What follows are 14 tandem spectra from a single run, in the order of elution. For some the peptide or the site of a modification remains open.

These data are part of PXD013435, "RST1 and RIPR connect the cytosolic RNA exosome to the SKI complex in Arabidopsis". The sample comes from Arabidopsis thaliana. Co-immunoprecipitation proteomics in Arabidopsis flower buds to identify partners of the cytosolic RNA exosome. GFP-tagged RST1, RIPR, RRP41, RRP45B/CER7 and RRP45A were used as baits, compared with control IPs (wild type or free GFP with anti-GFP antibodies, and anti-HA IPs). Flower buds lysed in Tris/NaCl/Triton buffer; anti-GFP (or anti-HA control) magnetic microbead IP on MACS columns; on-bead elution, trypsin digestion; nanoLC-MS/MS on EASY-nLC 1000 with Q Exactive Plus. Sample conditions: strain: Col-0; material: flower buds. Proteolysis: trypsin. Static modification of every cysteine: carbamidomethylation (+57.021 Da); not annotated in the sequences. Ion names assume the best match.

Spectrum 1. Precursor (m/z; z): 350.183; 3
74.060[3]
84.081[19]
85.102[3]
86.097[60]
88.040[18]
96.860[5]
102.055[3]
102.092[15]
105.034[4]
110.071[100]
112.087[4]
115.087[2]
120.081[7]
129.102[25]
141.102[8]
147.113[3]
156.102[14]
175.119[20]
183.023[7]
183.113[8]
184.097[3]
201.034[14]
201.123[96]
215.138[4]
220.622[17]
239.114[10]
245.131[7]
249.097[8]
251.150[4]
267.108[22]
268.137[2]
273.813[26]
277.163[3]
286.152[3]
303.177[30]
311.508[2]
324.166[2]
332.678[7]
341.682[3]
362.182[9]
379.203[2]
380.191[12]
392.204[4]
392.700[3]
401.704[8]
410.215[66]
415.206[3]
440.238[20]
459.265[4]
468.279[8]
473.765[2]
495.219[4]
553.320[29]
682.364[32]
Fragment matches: 175.119 -> y1 | 303.177 -> y2 | 440.238 -> y3 | 220.622 -> y3²⁺ | 553.320 -> y4 | 277.163 -> y4²⁺ | 682.364 -> y5 | 341.682 -> y5²⁺ | 410.215 -> y6²⁺ | 273.813 -> y6³⁺ | 311.508 -> y7³⁺ | 495.219 -> b4 | 286.152 -> y2-NH3 | 332.678 -> y5-H2O²⁺ | 401.704 -> y6-NH3²⁺ | 88.040 -> a1 | 201.123 -> a2 | 239.114 -> internal HE-CO | 249.097 -> internal HE-H2O | 251.150 -> internal IH | 267.108 -> internal HE | 362.182 -> internal IHE-H2O | 380.191 -> internal IHE | 86.097 -> imm. L/I | 102.055 -> imm. E | 110.071 -> imm. H | 112.087 -> imm. R-NH3
Proposed sequence: DIHEIHQR isolated at M+1
Match probability: 99%
Share of listed intensity explained: 77%
Observed mass: 1047.527 Da (M+1 peak)

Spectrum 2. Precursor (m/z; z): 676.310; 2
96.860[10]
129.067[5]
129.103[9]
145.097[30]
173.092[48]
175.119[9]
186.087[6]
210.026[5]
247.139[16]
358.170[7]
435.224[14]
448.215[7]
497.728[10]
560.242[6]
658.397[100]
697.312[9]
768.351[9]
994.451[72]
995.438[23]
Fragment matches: 435.224 -> y4 | 697.312 -> y6 | 768.351 -> y7 | 994.451 -> y9 | 497.728 -> y9²⁺ | 173.092 -> b2 | 358.170 -> b4 | 129.103 -> y1-H2O | 145.097 -> a2 | 129.067 -> internal AG | 186.087 -> internal GQ
Proposed sequence: TAGQPEAFDSNSK
Match probability: 90%
Share of listed intensity explained: 55%
Observed mass: 1350.605 Da

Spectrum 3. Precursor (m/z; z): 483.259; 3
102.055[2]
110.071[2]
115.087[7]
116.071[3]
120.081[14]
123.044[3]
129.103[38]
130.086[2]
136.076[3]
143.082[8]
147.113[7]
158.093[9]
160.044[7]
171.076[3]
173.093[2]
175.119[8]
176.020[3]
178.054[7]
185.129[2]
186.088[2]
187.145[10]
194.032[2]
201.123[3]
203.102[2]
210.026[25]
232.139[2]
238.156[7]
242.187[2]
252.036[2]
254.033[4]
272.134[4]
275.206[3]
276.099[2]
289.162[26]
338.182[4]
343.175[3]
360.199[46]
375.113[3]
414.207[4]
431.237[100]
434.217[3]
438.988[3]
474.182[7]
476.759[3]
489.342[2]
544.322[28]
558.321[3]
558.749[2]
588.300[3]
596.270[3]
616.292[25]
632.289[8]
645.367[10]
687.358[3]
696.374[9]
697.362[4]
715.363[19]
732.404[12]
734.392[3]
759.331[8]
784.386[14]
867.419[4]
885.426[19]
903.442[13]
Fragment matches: 175.119 -> y1 | 232.139 -> y2 | 289.162 -> y3 | 360.199 -> y4 | 431.237 -> y5 | 544.322 -> y6 | 645.367 -> y7 | 732.404 -> y8 | 242.187 -> b2 | 616.292 -> b6 | 715.363 -> b7 | 903.442 -> b9 | 158.093 -> y1-NH3 | 272.134 -> y3-NH3 | 343.175 -> y4-NH3 | 414.207 -> y5-NH3 | 784.386 -> b8-H2O | 885.426 -> b9-H2O | 588.300 -> a6 | 115.087 -> internal AA-CO | 143.082 -> internal AA | 185.129 -> internal IA | 186.088 -> internal AGG | 201.123 -> internal IS | 375.113 -> internal SDDG
Proposed sequence: KISDDGVSTIAAGGR isolated at M+1
Match probability: 99%
Share of listed intensity explained: 62%
Observed mass: 1446.755 Da (M+1 peak)

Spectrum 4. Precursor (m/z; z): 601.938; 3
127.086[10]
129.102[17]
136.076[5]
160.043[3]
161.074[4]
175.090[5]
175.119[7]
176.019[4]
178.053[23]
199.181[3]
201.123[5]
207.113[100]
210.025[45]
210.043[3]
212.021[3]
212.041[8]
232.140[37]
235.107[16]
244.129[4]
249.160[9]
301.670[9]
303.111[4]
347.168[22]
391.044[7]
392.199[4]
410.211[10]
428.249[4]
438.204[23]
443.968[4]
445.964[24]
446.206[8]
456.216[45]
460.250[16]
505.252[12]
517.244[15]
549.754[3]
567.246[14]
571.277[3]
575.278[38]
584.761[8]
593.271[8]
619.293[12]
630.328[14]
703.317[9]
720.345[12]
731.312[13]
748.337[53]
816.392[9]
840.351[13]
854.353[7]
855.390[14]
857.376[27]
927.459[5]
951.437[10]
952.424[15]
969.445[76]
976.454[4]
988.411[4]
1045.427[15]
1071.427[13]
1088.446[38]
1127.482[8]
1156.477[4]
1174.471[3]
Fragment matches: 175.119 -> y1 | 232.140 -> y2 | 347.168 -> y3 | 460.250 -> y4 | 575.278 -> y5 | 857.376 -> y8 | 988.411 -> y9 | 1045.427 -> y10 | 1174.471 -> y11 | 446.206 -> b4 | 517.244 -> b5 | 630.328 -> b6 | 816.392 -> b8 | 840.351 -> y8-NH3 | 1156.477 -> y11-H2O | 175.090 -> a2 | 428.249 -> internal KDAI
Proposed sequence: AMKDAIEGMN[-17.0265]GQDLDGR
Match probability: 50%
Next best: AMKDAIEGMNGQ[-17.0265]DLDGR - 25%
Observed mass: 1802.792 Da

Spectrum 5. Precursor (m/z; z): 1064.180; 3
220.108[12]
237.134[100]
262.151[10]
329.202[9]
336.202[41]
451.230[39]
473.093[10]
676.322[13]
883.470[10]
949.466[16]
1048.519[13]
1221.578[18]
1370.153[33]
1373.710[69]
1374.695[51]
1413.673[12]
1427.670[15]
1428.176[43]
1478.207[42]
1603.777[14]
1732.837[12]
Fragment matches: 262.151 -> y2 | 676.322 -> y6 | 949.466 -> y9 | 1048.519 -> y10 | 1373.710 -> y13 | 1603.777 -> y15 | 1732.837 -> y16 | 1370.153 -> y25²⁺ | 1427.670 -> y26²⁺ | 237.134 -> b2 | 336.202 -> b3 | 451.230 -> b4 | 1221.578 -> b11 | 1428.176 -> y26²⁺+i
Proposed sequence: VHVDPEITENSHVETEPEVVSSVSPTESR isolated at M+1
Match probability: 90%
Share of listed intensity explained: 75%
Observed mass: 3189.518 Da (M+1 peak)

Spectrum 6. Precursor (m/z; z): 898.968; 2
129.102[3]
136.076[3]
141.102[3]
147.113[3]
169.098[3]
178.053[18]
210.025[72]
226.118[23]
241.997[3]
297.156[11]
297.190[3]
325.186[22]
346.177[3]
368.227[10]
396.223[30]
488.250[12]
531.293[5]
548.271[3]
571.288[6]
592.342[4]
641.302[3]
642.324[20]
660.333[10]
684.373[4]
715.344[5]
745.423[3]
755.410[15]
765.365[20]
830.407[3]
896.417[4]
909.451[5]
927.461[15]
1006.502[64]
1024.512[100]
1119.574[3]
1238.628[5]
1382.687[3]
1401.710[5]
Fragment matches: 147.113 -> y1 | 830.407 -> y7 | 927.461 -> y8 | 1024.512 -> y9 | 1401.710 -> y12 | 169.098 -> b2 | 297.156 -> b3 | 396.223 -> b4 | 660.333 -> b6 | 129.102 -> y1-H2O | 715.344 -> y6-H2O | 909.451 -> y8-H2O | 1006.502 -> y9-H2O | 642.324 -> b6-H2O | 755.410 -> b7-H2O | 141.102 -> a2 | 368.227 -> a4 | 226.118 -> internal PQ | 325.186 -> internal PQV | 488.250 -> internal PQVY | 136.076 -> imm. Y
Proposed sequence: APQVYTIPPPKEQ[-17.0265]M[+15.9949]AK
Match probability: 70%
Observed mass: 1795.921 Da

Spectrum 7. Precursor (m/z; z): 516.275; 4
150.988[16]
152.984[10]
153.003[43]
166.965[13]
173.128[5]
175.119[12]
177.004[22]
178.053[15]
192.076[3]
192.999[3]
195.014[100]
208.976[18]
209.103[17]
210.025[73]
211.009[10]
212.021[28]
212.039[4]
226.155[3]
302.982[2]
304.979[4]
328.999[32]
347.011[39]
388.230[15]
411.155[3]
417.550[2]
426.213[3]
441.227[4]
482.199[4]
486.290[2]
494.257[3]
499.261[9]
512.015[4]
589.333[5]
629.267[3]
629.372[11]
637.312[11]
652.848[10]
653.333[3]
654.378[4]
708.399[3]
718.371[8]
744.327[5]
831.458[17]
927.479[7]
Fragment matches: 175.119 -> y1 | 388.230 -> y3 | 629.372 -> y5 | 209.103 -> b2 | 482.199 -> b5 | 629.267 -> b6 | 499.261 -> y4-NH3
Proposed sequence: AHDSAFKDRYLQLQNVR isolated at M+1
Match probability: 90%
Share of listed intensity explained: 12%
Observed mass: 2061.071 Da (M+1 peak)

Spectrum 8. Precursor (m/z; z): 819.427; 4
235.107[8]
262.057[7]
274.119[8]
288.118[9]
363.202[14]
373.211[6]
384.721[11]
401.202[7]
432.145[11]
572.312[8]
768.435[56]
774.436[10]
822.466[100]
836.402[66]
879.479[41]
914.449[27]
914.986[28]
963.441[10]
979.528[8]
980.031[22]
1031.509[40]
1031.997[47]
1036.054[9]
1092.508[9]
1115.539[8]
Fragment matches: 572.312 -> y5 | 768.435 -> y7 | 384.721 -> y7²⁺ | 822.466 -> y15²⁺ | 879.479 -> y16²⁺ | 979.528 -> y18²⁺ | 1036.054 -> y19²⁺ | 288.118 -> b3 | 401.202 -> b4 | 980.031 -> y18²⁺+i
Proposed sequence: ESAIQQGGASSSVLEANPPPRESIVPVVNPSR isolated at M+2
Match probability: 70%
Next best: ESAIQ[+0.9840]QGGASSSVLEANPPPRESIVPVVNPSR isolated at M+1 - 10%; ESAIQQ[+0.9840]GGASSSVLEANPPPRESIVPVVNPSR isolated at M+1 - 10%
Observed mass: 3273.679 Da (M+2 peak)

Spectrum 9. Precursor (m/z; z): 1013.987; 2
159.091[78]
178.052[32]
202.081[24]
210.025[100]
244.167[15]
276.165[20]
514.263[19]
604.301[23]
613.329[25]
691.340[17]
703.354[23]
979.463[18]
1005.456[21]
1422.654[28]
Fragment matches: 276.165 -> y2 | 604.301 -> y5 | 703.354 -> b6 | 979.463 -> b8 | 1422.654 -> b12
Proposed sequence: GFQVRDFEQSVEAQETR isolated at M+1
Match probability: 90%
Share of listed intensity explained: 25%
Observed mass: 2025.959 Da (M+1 peak)

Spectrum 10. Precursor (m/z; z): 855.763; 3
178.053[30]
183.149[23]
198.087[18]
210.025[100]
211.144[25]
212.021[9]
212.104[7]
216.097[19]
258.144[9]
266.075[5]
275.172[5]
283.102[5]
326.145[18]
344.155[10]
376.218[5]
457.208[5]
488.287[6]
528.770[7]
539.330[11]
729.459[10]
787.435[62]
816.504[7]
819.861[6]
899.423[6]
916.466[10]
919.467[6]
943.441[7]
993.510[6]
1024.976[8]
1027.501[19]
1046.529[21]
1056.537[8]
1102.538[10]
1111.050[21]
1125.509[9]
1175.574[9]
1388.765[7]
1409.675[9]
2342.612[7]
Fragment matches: 275.172 -> y2 | 376.218 -> y3 | 787.435 -> y7 | 916.466 -> y8 | 1175.574 -> y10 | 1409.675 -> y12 | 1056.537 -> b10 | 528.770 -> b10²⁺ | 258.144 -> y2-NH3 | 1027.501 -> y9-NH3 | 326.145 -> internal NTQ-H2O | 344.155 -> internal NTQ
Proposed sequence: LNNKEISADAVSFMQEPSLNTQK isolated at M+1
Match probability: 90%
Share of listed intensity explained: 30%
Observed mass: 2564.267 Da (M+1 peak)

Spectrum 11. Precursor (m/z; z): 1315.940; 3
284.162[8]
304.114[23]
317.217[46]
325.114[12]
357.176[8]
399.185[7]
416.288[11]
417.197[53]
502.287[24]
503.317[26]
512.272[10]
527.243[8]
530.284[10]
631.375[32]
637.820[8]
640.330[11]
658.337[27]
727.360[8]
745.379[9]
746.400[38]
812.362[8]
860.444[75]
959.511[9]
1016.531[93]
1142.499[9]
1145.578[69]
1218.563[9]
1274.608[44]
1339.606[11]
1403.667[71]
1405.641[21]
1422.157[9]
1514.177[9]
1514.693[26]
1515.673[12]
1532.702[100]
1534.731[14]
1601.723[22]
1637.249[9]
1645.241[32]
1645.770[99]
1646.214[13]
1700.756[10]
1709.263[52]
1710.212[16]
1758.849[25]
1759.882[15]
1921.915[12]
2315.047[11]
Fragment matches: 317.217 -> y3 | 416.288 -> y4 | 503.317 -> y5 | 631.375 -> y6 | 746.400 -> y7 | 860.444 -> y8 | 959.511 -> y9 | 1016.531 -> y10 | 1145.578 -> y11 | 1274.608 -> y12 | 637.820 -> y12²⁺ | 1403.667 -> y13 | 1532.702 -> y14 | 1645.770 -> y15 | 1758.849 -> y16 | 1921.915 -> y17 | 1514.177 -> y29²⁺ | 417.197 -> b4 | 530.284 -> b5 | 658.337 -> b7 | 745.379 -> b8 | 1218.563 -> b14 | 1514.693 -> y14-H2O | 1515.673 -> y14-NH3 | 284.162 -> b3-H2O | 399.185 -> b4-H2O | 512.272 -> b5-H2O | 640.330 -> b7-H2O | 727.360 -> b8-H2O | 1142.499 -> b24-NH3²⁺ | 502.287 -> a5 | 304.114 -> internal TSD | 357.176 -> internal DLGA
Proposed sequence: LTSDLGASSSGGANNGKN[+0.9840]GYGDYLIEEEEGVNDQSVVAK
Match probability: 45%
Next best: LTSDLGASSSGGANN[+0.9840]GKNGYGDYLIEEEEGVNDQSVVAK - 40%
Observed mass: 3944.798 Da

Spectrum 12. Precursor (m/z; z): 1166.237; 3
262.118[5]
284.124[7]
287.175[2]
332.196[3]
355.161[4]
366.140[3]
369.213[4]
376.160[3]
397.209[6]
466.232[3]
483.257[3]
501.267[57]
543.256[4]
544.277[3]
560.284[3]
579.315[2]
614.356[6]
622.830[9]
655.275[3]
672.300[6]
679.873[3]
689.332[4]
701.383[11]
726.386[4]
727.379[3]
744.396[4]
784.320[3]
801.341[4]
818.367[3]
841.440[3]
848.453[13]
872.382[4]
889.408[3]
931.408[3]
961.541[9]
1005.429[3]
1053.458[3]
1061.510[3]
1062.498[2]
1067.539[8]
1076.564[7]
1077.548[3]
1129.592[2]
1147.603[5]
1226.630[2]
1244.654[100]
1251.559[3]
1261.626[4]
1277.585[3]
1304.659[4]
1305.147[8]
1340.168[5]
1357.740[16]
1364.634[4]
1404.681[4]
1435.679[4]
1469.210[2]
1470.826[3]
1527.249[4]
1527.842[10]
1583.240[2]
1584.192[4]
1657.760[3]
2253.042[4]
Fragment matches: 501.267 -> y4 | 614.356 -> y5 | 701.383 -> y6 | 848.453 -> y7 | 961.541 -> y8 | 1076.564 -> y9 | 1147.603 -> y10 | 1244.654 -> y11 | 622.830 -> y11²⁺ | 1357.740 -> y12 | 1470.826 -> y13 | 1527.842 -> y14 | 1304.659 -> y24²⁺ | 1340.168 -> y25²⁺ | 1404.681 -> y26²⁺ | 1469.210 -> y27²⁺ | 1583.240 -> y29²⁺ | 332.196 -> b3 | 560.284 -> b5 | 689.332 -> b6 | 818.367 -> b7 | 889.408 -> b8 | 2253.042 -> b21 | 483.257 -> y4-H2O | 1129.592 -> y10-H2O | 1226.630 -> y11-H2O | 543.256 -> b5-NH3 | 672.300 -> b6-NH3 | 801.341 -> b7-NH3 | 872.382 -> b8-NH3 | 1005.429 -> b19-NH3²⁺ | 262.118 -> internal FN | 284.124 -> internal PAD | 355.161 -> internal PQE | 376.160 -> internal FNN | 397.209 -> internal LPAD | 544.277 -> internal PADIF
Proposed sequence: ALFNNEEASSESEDKNGFGLLPADIFSLPQEK
Match probability: 99%
Share of listed intensity explained: 79%
Observed mass: 3495.689 Da

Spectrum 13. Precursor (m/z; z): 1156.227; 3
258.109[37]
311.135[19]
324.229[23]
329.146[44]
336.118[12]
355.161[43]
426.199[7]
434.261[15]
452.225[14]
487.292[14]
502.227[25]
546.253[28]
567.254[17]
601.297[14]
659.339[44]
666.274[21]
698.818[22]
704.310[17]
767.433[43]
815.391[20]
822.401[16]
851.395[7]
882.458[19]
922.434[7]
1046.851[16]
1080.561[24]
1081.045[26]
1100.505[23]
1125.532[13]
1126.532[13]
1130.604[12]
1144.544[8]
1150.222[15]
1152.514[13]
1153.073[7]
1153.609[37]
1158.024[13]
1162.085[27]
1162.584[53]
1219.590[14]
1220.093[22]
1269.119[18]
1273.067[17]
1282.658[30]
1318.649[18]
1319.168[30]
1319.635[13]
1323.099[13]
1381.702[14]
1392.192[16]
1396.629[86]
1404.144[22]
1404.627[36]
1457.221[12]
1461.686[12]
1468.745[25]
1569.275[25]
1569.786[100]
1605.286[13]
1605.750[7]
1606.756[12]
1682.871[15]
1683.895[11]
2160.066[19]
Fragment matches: 434.261 -> y4 | 767.433 -> y7 | 882.458 -> y8 | 1153.609 -> y11 | 1282.658 -> y12 | 1381.702 -> y13 | 1468.745 -> y14 | 1569.786 -> y15 | 1682.871 -> y16 | 2160.066 -> y20 | 1080.561 -> y20²⁺ | 1162.085 -> y21²⁺ | 1219.590 -> y22²⁺ | 1269.119 -> y23²⁺ | 1318.649 -> y24²⁺ | 1392.192 -> y25²⁺ | 1569.275 -> y28²⁺ | 258.109 -> b2 | 329.146 -> b3 | 426.199 -> b4 | 1153.073 -> y21-H2O²⁺ | 311.135 -> b3-H2O | 666.274 -> b6-NH3 | 1125.532 -> b10-H2O | 1150.222 -> prec-NH3³⁺ | 336.118 -> internal DGY | 355.161 -> internal PQE | 502.227 -> internal PQEF | 601.297 -> internal PQEFV | 1126.532 -> b10-H2O+i | 1162.584 -> y21²⁺+i | 1220.093 -> y22²⁺+i
Proposed sequence: QEAPQEFVVDYPNEHITSVEGTIDGYLSSLK isolated at M+1
Match probability: 98%
Share of listed intensity explained: 56%
Observed mass: 3465.659 Da (M+1 peak)

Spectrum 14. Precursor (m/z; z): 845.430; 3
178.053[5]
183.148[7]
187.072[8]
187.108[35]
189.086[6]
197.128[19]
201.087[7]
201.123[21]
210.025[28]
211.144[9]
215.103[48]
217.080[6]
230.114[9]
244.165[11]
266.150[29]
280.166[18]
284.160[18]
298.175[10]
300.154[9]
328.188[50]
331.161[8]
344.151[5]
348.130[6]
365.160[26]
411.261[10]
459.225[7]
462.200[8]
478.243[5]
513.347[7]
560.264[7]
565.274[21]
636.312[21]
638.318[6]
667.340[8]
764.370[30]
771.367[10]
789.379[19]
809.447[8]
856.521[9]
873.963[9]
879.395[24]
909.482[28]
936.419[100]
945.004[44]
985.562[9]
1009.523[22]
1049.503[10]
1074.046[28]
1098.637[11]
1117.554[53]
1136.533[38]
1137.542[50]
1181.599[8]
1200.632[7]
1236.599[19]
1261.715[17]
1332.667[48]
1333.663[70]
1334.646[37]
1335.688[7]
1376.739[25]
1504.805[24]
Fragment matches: 244.165 -> y2 | 513.347 -> y4 | 856.521 -> y7 | 985.562 -> y8 | 1098.637 -> y9 | 1261.715 -> y10 | 1376.739 -> y11 | 1504.805 -> y12 | 809.447 -> y13²⁺ | 873.963 -> y14²⁺ | 909.482 -> y15²⁺ | 945.004 -> y16²⁺ | 1009.523 -> y17²⁺ | 1074.046 -> y18²⁺ | 1117.554 -> y19²⁺ | 187.072 -> b2 | 300.154 -> b3 | 1136.533 -> b20-H2O²⁺
Proposed sequence: ADISEEAAEIQDYIETLERLPK isolated at M+1
Match probability: 99%
Share of listed intensity explained: 29%
Observed mass: 2533.268 Da (M+1 peak)